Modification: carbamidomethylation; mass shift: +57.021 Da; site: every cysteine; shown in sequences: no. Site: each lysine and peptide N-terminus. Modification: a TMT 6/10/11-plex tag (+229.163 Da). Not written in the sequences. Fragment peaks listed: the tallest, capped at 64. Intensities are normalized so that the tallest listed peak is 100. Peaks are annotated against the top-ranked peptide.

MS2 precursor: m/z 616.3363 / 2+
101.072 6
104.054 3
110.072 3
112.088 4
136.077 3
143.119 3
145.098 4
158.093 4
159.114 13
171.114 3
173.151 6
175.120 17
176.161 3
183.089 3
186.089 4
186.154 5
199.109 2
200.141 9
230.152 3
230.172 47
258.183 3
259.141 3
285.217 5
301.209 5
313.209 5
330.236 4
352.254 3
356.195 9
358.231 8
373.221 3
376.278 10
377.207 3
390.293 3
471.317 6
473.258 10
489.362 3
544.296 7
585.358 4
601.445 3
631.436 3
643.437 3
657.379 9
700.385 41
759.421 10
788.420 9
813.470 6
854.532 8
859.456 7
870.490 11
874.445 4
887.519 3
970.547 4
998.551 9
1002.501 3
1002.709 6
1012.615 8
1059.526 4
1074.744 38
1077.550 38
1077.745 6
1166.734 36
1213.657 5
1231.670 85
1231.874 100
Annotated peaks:
101.072	imm. Q
104.054	imm. M
112.088	imm. R-NH3
158.093	y1-NH3
175.120	y1
230.172	tag ion
259.141	y2-NH3
330.236	a1
356.195	y3-NH3
358.231	b1
373.221	y3
473.258	b2
544.296	b3
657.379	b4
759.421	y7
788.420	b5
859.456	b6
874.445	y8
1231.670	precursor
Putative peptide: QDAIMAPTR (very high, 99%)
Chemical formula: C49[13C]4H91N14[15N]O16S; Calculated monoisotopic mass: 1230.6593 Da; Error: -1.1 ppm; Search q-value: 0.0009; From protein: Phosphoribosylformylglycinamidine cyclo-ligase (purM, Q0K769); Taxon: Cupriavidus necator; Observed mass: 1230.658 Da; Termini: one end was not made by the enzyme; Order not fixed by the main ion series: P7-T8

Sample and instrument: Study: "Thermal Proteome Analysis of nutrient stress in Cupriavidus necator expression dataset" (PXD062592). Species of origin: Cupriavidus necator H16. Sample conditions: strain: H16; material: cells. The proteins had been digested by trypsin. Instrument: Q Exactive. Charge deconvolution was applied to those fragments whose charge was readable.